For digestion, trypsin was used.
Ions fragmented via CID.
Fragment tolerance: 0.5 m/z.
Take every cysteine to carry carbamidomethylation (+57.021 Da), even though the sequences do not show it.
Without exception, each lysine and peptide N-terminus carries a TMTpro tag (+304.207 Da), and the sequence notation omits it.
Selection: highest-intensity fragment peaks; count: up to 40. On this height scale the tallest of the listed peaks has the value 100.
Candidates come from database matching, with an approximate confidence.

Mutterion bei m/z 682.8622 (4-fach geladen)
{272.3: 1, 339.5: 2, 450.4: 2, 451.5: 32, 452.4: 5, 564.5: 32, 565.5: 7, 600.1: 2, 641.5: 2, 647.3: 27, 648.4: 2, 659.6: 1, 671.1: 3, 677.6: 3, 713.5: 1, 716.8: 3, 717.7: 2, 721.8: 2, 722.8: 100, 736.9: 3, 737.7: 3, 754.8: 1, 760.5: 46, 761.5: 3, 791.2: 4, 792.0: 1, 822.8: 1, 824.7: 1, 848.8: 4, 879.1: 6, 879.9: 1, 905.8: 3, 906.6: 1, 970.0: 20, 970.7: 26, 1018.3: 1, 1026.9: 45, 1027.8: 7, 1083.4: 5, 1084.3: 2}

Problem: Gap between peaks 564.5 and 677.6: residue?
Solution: Subtraction gives 113.1, which matches the residue mass of leucine or isoleucine (L/I) (113.1).

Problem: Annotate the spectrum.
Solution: y1 +K = 451.5, y2 +L = 564.5, y3 +I = 677.6, y3²⁺ = 339.5, b11²⁺ = 791.2, b12²⁺ +D = 848.8, b13²⁺ +N = 905.8, b14²⁺ +E = 970.0, b15²⁺ +L = 1026.9, b16²⁺ +I = 1083.4, y1 isotope = 452.4, y2 isotope = 565.5

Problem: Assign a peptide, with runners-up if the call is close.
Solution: GQFNFDHPDAFDNELILK 0.99

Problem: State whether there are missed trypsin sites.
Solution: The peptide contains none.